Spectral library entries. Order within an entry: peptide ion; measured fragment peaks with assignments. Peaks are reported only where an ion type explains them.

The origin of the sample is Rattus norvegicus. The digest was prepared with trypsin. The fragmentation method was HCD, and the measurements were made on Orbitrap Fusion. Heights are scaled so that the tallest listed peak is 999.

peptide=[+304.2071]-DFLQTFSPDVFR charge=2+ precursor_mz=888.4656
120.081 290 imm F
157.108 27 y1-H2O
158.092 150 y1-NH3
175.119 519 y1
185.092 61 internal SP
212.103 39 internal QT-H2O
213.087 247 internal PD
219.149 91 internal VF-CO
230.114 33 internal QT
233.165 23 internal FL-CO
235.108 23 internal FS
247.144 51 internal VF
261.160 29 internal FL
282.109 23 internal SPD-H2O
300.119 120 internal SPD
305.161 131 y2-NH3
305.215 81 cleaved tag
312.155 139 internal PDV
322.187 94 y2
389.219 23 internal FLQ
399.187 37 internal SPDV
404.230 47 y3-NH3
420.241 658 b1
421.256 999 y3
447.188 41 internal FSPD
459.224 24 internal PDVF
519.256 65 y4-NH3
536.284 33 y4
539.315 127 a2
567.310 330 b2
616.308 98 y5-NH3
633.336 109 y5
652.399 75 a3
680.394 246 b3
702.358 22 y6-H2O
720.368 95 y6
780.458 30 a4
808.453 181 b4
867.438 60 y7
891.489 73 b5-H2O
909.500 68 b5
968.483 72 y8
1096.544 29 y9
1143.601 28 b7
1209.628 29 y10
1356.692 149 y11
Chance of being right: 99%

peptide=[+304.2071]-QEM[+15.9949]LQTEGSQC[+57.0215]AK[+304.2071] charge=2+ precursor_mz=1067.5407
305.214 348 cleaved tag
405.278 276 a1
433.273 965 b1
434.291 30 y1-NH3
451.320 999 y1
522.357 428 y2
534.320 291 a2
562.315 941 b2
645.352 676 b3-CH4SO
682.387 578 y3
709.351 264 b3
758.436 395 b4-CH4SO
793.420 129 y4-NH3
794.437 76 a4
810.446 177 y4
822.433 115 b4
886.495 430 b5-CH4SO
897.477 220 y5
922.499 39 a5
950.493 109 b5
954.494 484 y6
987.542 147 b6-CH4SO
1033.522 31 b6-H2O
1035.542 210 parent-CH4SO^2
1051.537 31 b6
1065.531 79 y7-H2O
1083.542 136 y7
1116.585 207 b7-CH4SO
1166.581 29 y8-H2O
1173.606 91 b8-CH4SO
1180.579 58 b7
1184.588 254 y8
1260.635 60 b9-CH4SO
1294.631 51 y9-H2O
1295.625 103 y9-NH3
1312.644 73 y9
1388.691 37 b10-CH4SO
1425.727 57 y10
1508.770 78 y11-CH4SO
1548.729 38 b11-CH4SO
1619.771 36 b12-CH4SO
1637.805 39 y12-CH4SO
Chance of being right: 99%

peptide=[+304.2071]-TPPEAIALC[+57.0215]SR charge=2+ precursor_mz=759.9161
157.134 28 internal AI-CO
158.092 50 y1-NH3
175.119 173 y1
185.129 25 internal AI
195.113 72 internal PP
199.108 52 internal PE-CO
227.103 81 internal PE
245.124 41 y2-NH3
248.070 34 internal C[+57.0215]S
256.166 26 internal AIA
262.151 77 y2
274.122 24 internal LC[+57.0215]
298.140 121 internal PEA
305.214 268 cleaved tag
324.155 192 internal PPE
345.159 37 internal ALC[+57.0215]
378.267 370 a1
395.192 269 internal PPEA
405.155 91 y3-NH3
406.262 941 b1
422.181 60 y3
482.261 29 internal PEAIA
508.276 254 internal PPEAI
518.239 40 y4-NH3
535.266 100 y4
557.290 37 y10^2
579.313 197 internal PPEAIA
589.276 19 y5-NH3
595.346 22 internal PEAIAL
606.303 184 y5
719.388 77 y6
729.410 76 b4
790.424 450 y7
800.447 189 b5
913.533 32 b6
919.466 72 y8
984.568 42 b7
1016.520 178 y9
1095.561 70 y10-H2O
1096.547 126 y10-NH3
1113.571 999 y10
Chance of being right: 99%

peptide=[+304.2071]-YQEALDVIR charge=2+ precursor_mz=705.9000
136.076 49 imm Y
157.109 22 y1-H2O
157.134 29 internal AL-CO
158.093 99 y1-NH3
175.119 583 y1
185.129 16 internal AL
185.165 82 internal VI-CO
201.124 22 internal LD-CO
213.160 41 internal VI
229.118 39 internal LD
258.109 67 internal QE
271.177 101 y2-NH3
288.203 80 y2
300.155 51 internal ALD
305.215 135 cleaved tag
311.135 18 internal QEA-H2O
328.186 36 internal LDV
329.146 67 internal QEA
370.245 39 y3-NH3
387.272 999 y3
399.224 26 internal ALDV
429.198 17 internal EALD
440.283 118 a1
468.278 273 b1
485.272 43 y4-NH3
502.299 64 y4
568.341 18 a2
596.337 120 b2
615.383 22 y5
686.420 241 y6
697.384 27 parent-NH3^2
725.380 200 b3
779.389 17 b4-NH3
796.417 157 b4
815.463 32 y7
909.501 33 b5
925.510 17 y8-H2O
926.497 28 y8-NH3
943.522 62 y8
1024.528 246 b6
1123.597 37 b7
Chance of being right: 99%

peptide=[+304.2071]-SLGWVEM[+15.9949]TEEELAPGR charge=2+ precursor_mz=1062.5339
158.092 257 y1-NH3
159.091 124 imm W
175.119 391 y1
305.214 485 cleaved tag
312.167 601 y3-NH3
329.193 647 y3
364.251 366 a1
392.246 999 b1
400.230 400 y4
477.336 182 a2
487.320 210 b2-H2O
505.330 341 b2
513.314 570 y5
562.352 708 b3
642.356 427 y6
720.434 550 a4
748.431 524 b4
771.398 397 y7
819.502 184 a5
847.501 484 b5
900.440 265 y8
976.539 293 b6
984.454 134 y9-NH3
1001.484 192 y9
1030.531 423 parent-CH4SO^2
1084.523 351 y10-CH4SO
1213.565 166 y11-CH4SO
1312.633 304 y12-CH4SO
1498.713 228 y13-CH4SO
1555.729 252 y14-CH4SO
Chance of being right: 99%